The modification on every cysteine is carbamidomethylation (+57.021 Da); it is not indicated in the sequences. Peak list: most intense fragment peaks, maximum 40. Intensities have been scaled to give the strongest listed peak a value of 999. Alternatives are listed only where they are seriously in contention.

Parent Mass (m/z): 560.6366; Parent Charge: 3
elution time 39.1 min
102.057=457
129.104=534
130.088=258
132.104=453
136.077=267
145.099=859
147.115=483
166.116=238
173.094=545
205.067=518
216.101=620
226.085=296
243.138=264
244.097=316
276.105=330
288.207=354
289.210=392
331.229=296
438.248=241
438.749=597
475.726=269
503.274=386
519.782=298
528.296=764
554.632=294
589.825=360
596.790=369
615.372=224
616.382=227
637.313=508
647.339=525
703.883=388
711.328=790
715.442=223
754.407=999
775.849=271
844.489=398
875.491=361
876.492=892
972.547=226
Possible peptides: {"TATLDKFQLTDDRR": 0.90}
Modified residues: none
Formula: C71H118N22O25
Theoretical neutral mass: 1678.8638 Da
Intensity explained: 27%
Bond coverage: 5 of 13
Protein match: Primosomal protein DnaI (dnaI, A0AAW9JTC8)
Observed mass: 1678.888 Da
Ions assigned: 145.10 [a2], 166.12 [y2^2+], 173.09 [b2], 503.27 [y12^3+], 554.63 [precursor-H2O^3+], 589.83 [y9^2+], 647.34 [y10^2+], 703.88 [y11^2+], 754.41 [y12^2+]

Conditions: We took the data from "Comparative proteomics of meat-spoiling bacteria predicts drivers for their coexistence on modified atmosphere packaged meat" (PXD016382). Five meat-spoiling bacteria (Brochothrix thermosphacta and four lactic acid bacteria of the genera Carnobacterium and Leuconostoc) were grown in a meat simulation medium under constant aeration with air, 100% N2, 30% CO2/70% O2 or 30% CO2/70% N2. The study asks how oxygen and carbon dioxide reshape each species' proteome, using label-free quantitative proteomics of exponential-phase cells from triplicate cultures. Sample conditions: material: bacterial cells; medium: meat simulation medium; time: exponential growth phase. The enzyme used for digestion was trypsin. Run on Q Exactive HF-X, fragmented with HCD.